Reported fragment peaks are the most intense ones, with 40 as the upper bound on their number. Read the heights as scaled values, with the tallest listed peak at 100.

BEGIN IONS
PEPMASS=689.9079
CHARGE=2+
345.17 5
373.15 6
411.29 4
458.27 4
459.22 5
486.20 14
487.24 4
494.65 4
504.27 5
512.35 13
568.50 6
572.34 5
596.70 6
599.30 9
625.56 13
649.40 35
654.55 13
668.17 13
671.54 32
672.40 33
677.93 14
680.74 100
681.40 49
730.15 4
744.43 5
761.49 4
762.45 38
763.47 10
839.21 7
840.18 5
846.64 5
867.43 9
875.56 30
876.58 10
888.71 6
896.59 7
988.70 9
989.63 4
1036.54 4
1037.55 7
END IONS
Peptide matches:
* EGGFLLLHTLLR[+10.0083] (secure)
PTMs: a heavy SILAC label on R12
Share of listed intensity explained: 57%
Cleavages seen: 8 of 11
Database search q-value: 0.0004
Source protein: Fatty acid synthase (FASN, P49327)
Observed mass: 1377.801 Da
Order taken from the database: L10-R12
Annotated peaks: 411.29 = y(3); 512.35 = y(4); 649.40 = y(5); 762.45 = y(6); 875.56 = y(7); 988.70 = y(8); 568.50 = y(9)^2; 625.56 = y(11)^2; 504.27 = b(5); 867.43 = b(8); 744.43 = y(6)-H2O; 373.15 = b(4)-H2O; 486.20 = b(5)-H2O; 599.30 = b(6)-H2O; 680.74 = precursor-H2O^2; 763.47 = y(6) M+1; 876.58 = y(7) M+1; 989.63 = y(8) M+1

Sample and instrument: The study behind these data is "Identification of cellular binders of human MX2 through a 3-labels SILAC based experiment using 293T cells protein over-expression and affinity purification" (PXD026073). organism=Homo sapiens. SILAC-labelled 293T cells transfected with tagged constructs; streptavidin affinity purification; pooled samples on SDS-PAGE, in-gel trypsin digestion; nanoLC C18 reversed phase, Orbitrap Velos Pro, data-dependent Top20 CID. The sample: strain: 293T; material: cell lysate; extract: streptavidin affinity purification. The digest was prepared with trypsin. Instrument | LTQ Orbitrap Velos. The fragment scans are low resolution (about ±0.5 m/z).